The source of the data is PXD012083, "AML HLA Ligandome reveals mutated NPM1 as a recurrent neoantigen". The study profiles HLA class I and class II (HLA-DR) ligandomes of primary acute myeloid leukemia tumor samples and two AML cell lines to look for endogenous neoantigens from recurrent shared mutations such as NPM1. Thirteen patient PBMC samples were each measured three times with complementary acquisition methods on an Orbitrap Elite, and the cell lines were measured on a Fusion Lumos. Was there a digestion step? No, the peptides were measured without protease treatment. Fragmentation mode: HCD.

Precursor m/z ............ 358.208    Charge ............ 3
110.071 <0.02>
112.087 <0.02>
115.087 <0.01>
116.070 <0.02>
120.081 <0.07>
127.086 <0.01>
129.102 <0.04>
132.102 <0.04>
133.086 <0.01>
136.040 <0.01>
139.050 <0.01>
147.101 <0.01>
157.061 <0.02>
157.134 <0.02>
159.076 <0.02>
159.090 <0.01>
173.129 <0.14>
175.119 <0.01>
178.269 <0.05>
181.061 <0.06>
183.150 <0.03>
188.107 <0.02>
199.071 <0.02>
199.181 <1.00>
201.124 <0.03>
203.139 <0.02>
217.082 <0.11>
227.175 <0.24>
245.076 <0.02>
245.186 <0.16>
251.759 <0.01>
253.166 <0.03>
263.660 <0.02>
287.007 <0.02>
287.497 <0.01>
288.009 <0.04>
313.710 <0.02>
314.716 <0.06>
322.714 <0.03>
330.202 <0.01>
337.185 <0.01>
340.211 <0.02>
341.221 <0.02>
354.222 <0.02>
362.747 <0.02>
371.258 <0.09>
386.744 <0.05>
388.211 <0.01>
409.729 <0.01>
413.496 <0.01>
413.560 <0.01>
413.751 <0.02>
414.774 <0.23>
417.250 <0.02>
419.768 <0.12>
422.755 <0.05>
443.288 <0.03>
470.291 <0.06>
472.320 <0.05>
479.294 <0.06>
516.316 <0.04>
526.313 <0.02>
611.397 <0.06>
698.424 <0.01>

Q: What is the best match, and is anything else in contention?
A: DESIRLRAL [very strong, 99%]

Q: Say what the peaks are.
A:
  112.087 immonium R-17
  132.102 y1
  203.139 y2
  217.082 a2
  245.076 b2
  314.716 y5(2+)
  362.747 y6-17(2+)
  371.258 y6(2+)
  414.774 y7(2+)
  470.291 y8-18(2+)
  472.320 y4
  479.294 y8(2+)
  611.397 y5-17

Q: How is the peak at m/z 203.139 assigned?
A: The peak at m/z 203.139 is assigned to y2, which represents the last 2 residues (AL), charge 1+.

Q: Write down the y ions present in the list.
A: y1, y2, y4, y5, y6, y7 and y8.

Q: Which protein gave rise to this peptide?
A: AP-3 complex subunit delta-1 (AP3D1, O14617), residues 353 to 361.